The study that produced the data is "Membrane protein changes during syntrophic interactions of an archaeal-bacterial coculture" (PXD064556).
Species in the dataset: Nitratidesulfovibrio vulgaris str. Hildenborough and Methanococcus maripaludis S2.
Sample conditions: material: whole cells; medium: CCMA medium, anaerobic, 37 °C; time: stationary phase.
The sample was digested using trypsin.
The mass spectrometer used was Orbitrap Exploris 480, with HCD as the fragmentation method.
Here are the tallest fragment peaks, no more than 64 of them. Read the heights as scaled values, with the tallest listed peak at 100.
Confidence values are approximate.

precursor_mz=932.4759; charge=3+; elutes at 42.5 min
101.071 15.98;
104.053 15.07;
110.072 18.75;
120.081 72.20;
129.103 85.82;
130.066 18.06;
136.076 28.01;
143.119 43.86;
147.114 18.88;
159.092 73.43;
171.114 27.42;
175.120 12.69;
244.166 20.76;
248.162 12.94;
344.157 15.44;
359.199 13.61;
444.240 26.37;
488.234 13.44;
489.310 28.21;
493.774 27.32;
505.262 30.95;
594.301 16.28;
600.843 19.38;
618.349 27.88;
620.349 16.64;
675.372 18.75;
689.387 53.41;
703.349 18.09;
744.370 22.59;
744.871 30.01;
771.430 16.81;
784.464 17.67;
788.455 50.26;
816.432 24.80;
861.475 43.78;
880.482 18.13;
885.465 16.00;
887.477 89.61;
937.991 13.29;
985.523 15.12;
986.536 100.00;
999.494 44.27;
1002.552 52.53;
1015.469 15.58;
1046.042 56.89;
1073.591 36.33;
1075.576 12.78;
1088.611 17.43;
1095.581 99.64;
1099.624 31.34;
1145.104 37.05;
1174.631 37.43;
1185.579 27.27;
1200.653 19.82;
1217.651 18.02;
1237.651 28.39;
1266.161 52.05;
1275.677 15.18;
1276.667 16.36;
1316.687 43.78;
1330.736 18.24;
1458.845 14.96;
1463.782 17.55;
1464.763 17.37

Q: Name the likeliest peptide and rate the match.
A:
1. AVSSKPEWNWFSTTTADVVALQETK	99%

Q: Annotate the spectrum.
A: y1 = 147.114; y2 = 248.162; y4 = 505.262; y5 = 618.349; y6 = 689.387; y7 = 788.455; y9 = 1002.552; y10 = 1073.591; y11 = 1174.631; y12 = 1275.677; b2 = 171.114; b9 = 999.494; b10 = 1185.579; y1-H2O = 129.103; y4-NH3 = 488.234; y7-NH3 = 771.430; y9-NH3 = 985.523; a2 = 143.119; Imm-Q = 101.071; Imm-F = 120.081; Imm-W = 159.092

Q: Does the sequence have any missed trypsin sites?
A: No.